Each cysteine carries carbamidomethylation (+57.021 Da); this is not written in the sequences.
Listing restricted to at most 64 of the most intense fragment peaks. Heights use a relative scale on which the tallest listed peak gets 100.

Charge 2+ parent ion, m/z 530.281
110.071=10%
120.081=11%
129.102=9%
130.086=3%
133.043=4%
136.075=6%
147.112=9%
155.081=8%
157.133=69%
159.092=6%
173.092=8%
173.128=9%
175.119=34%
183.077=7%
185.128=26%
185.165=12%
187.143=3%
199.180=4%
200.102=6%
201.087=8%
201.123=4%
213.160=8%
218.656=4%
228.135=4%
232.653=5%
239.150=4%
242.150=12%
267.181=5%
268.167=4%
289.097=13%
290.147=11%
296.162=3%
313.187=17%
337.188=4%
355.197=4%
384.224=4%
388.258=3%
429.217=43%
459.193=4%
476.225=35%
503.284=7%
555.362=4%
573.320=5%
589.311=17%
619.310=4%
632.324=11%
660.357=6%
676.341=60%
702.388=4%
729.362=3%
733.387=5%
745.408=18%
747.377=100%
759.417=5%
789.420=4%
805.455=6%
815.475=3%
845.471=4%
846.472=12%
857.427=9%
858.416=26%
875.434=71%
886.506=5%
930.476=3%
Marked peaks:
- 157.133: a2
- 159.092: W immonium
- 173.128: SL-CO internal
- 175.119: y1
- 185.128: b2
- 200.102: QA internal
- 201.123: SL internal
- 242.150: LQ internal
- 290.147: y2
- 296.162: b3-NH3
- 313.187: b3
- 384.224: b4
- 429.217: y7-H2O++
- 476.225: y3
- 589.311: y4
- 676.341: y5
- 729.362: y6-H2O
- 747.377: y6
- 857.427: y7-H2O
- 858.416: y7-NH3
- 875.434: y7
Possible sequences:
1) ALQASLWDR (0.99)
PTMs: none
Formula: C47H74N14O14
Calculated monoisotopic mass: 1058.5509 Da
Share of listed intensity explained: 68%
Cleavages seen: 7 of 8
Taxon: Homo sapiens
Neutral mass: 1058.547 Da
Residues the ladder does not order: A1-L2

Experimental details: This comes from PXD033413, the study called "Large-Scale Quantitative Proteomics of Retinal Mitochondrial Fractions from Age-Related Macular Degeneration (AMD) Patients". In terms of species, the sample is from Homo sapiens. Experimental condition: material: retinal pigment epithelium, organelle-enriched fraction; clinical group: no AMD (Minnesota Grading System stage 1). enzyme=trypsin. Instrument | Orbitrap Fusion Lumos.